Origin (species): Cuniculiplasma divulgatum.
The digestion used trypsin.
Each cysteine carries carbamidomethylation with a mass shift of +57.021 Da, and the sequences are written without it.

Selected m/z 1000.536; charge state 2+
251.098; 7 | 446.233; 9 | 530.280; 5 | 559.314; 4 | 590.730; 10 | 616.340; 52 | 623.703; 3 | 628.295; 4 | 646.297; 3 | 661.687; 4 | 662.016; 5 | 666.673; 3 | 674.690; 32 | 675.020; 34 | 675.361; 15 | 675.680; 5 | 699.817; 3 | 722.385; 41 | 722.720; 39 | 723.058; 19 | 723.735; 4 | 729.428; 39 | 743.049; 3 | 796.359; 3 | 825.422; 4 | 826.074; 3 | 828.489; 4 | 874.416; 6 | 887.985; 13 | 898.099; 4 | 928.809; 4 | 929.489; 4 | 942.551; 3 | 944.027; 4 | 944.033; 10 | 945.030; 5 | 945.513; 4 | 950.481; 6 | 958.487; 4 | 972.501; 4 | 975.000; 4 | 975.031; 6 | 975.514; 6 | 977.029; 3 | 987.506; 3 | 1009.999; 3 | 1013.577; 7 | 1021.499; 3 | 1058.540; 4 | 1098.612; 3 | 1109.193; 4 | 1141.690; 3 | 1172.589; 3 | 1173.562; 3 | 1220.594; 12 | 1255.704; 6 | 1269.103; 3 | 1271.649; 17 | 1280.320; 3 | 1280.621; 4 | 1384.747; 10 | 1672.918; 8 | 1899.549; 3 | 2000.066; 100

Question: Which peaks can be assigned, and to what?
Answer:
m/z 446.233: y4
m/z 559.314: y5
m/z 616.340: y6
m/z 729.428: y7
m/z 828.489: y8
m/z 942.551: y9
m/z 1013.577: y10
m/z 1255.704: y12
m/z 646.297: b6
m/z 874.416: b8
m/z 987.506: b9
m/z 1058.540: b10
m/z 1172.589: b11
m/z 1271.649: b12
m/z 1384.747: b13
m/z 628.295: b6-H2O
m/z 2000.066: precursor

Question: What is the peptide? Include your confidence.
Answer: TTTNDIVEIANVLGIEAAR
Chance of being right: 99%

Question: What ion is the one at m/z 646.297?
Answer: m/z 646.297 is labelled b6, which refers to the first 6 residues (TTTNDI), charge 1+.